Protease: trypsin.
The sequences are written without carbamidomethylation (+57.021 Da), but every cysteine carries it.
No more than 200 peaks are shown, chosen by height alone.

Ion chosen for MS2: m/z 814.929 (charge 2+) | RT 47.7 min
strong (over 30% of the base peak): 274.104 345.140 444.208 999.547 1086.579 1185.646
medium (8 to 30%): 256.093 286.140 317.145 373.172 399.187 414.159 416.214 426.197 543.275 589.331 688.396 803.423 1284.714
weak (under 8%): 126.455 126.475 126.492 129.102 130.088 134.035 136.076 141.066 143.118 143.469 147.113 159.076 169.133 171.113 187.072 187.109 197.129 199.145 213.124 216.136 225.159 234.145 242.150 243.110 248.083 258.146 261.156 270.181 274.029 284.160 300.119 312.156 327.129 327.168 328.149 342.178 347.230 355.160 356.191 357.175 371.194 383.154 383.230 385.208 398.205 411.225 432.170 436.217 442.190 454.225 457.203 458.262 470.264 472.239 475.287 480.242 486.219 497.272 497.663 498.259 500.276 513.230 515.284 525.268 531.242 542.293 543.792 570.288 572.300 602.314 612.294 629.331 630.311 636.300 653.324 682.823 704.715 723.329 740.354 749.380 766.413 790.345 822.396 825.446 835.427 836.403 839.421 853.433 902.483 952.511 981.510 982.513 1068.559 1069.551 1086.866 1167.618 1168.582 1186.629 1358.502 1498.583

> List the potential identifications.
ASDAVVSPVDVNQISK, 0.99

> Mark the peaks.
[(129.102, "y1-H2O"), (130.088, "y1-NH3"), (141.066, "b2-H2O"), (143.118, "int(AV-CO)"), (147.113, "y1"), (159.076, "b2"), (169.133, "int(PV-CO)"), (171.113, "int(AV)"), (187.072, "int(DA)"), (187.109, "int(VS)"), (197.129, "int(PV)"), (199.145, "int(VV)"), (216.136, "y2-H2O"), (234.145, "y2"), (242.150, "int(QI)"), (243.110, "int(NQ)"), (256.093, "b3-H2O"), (270.181, "int(AVV)"), (274.104, "b3"), (284.160, "int(VSP)"), (286.140, "int(DAV)"), (312.156, "int(PVD)"), (317.145, "a4"), (327.129, "b4-H2O"), (342.178, "int(VNQ)"), (345.140, "b4"), (347.230, "y3"), (356.191, "int(NQI)"), (373.172, "int(SDAV)"), (383.230, "int(VVSP)"), (385.208, "int(DAVV)"), (399.187, "int(SPVD)"), (411.225, "int(PVDV)"), (416.214, "a5"), (426.197, "b5-H2O"), (444.208, "b5"), (457.203, "int(DVNQ)"), (458.262, "y4-NH3"), (475.287, "y4"), (500.276, "y9^2+"), (515.284, "a6"), (525.268, "b6-H2O"), (543.275, "b6"), (543.792, "y10^2+"), (572.300, "y5-NH3"), (589.331, "y5"), (602.314, "a7"), (612.294, "b7-H2O"), (630.311, "b7"), (653.324, "int(PVDVNQ)"), (688.396, "y6"), (803.423, "y7"), (999.547, "y9"), (1068.559, "y10-H2O"), (1086.579, "y10"), (1185.646, "y11"), (1284.714, "y12")]